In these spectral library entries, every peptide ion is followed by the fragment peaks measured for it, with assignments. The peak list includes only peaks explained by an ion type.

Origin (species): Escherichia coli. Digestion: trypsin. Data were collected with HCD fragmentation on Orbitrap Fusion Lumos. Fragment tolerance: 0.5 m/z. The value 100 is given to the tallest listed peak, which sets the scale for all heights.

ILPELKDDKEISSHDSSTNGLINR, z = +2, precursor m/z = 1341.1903
199.14 44 a2+
227.13 88 b2+
306.21 25 b3-H2O+
402.31 21 y3+
425.31 21 a4+
453.25 25 b4+
515.23 21 y4+
538.33 39 a5+
572.35 27 y5+
668.29 35 y6-H2O+
669.40 18 y6-H2O+ isotope
686.31 42 y6+
781.35 18 a7+
787.27 18 y7+
961.49 83 y9+
962.41 30 y9+ isotope
1076.52 27 y10+
1115.08 25 y20++
1213.59 29 y11+
1228.31 100 y22++
1300.57 22 y12+
1387.54 42 y13+
1388.53 20 y13+ isotope
1500.76 19 y14+
Estimated probability: 99%

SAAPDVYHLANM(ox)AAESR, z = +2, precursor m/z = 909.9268
110.20 19 imm H
131.07 40 a2+
136.14 46 imm Y
159.10 100 b2+
175.19 53 y1+
230.14 63 b3+
245.07 20 y2-NH3+
262.14 88 y2+
391.15 81 y3+
392.23 18 y3+ isotope
414.21 30 a5+
424.20 21 b5-H2O+
442.17 23 b5+
444.17 32 y4-H2O+
462.25 35 y4+
513.30 21 a6+
533.27 29 y5+
541.33 26 b6+
558.39 31 y10++
794.35 18 y7+
795.48 36 y14++
813.39 20 a8+
841.31 20 b8+
865.33 78 y8+
866.33 26 y8+ isotope
978.44 40 y9+
1115.56 30 y10+
1116.54 20 y10+ isotope
Estimated probability: 99%